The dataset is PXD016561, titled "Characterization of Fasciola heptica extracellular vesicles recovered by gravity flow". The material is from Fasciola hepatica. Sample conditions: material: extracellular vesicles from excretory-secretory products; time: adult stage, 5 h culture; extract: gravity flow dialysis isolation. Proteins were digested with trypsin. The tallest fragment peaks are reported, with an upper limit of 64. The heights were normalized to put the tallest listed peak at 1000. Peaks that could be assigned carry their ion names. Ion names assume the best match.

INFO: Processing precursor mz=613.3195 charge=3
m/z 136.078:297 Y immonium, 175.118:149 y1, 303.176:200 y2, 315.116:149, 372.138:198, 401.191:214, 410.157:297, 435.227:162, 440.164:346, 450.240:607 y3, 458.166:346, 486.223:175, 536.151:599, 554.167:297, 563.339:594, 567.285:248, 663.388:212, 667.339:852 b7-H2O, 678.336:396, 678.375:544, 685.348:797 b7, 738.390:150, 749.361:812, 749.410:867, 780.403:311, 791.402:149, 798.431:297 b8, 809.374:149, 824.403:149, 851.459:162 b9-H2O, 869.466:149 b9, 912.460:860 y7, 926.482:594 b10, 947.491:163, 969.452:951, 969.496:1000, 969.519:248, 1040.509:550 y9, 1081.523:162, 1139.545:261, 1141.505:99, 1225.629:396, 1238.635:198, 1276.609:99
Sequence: IQEGVASLAGYADIFQR (almost certain, 99%)
Monoisotopic mass: 1836.9370 Da; Error: -0.2 ppm; Explained intensity: 34%; Backbone bonds with an ion: 7 of 16; From protein: Propionyl-CoA carboxylase beta chain, mitochondrial (D915_005471, A0A4E0RBX3); Residues: 161-177; Measured neutral mass: 1836.937 Da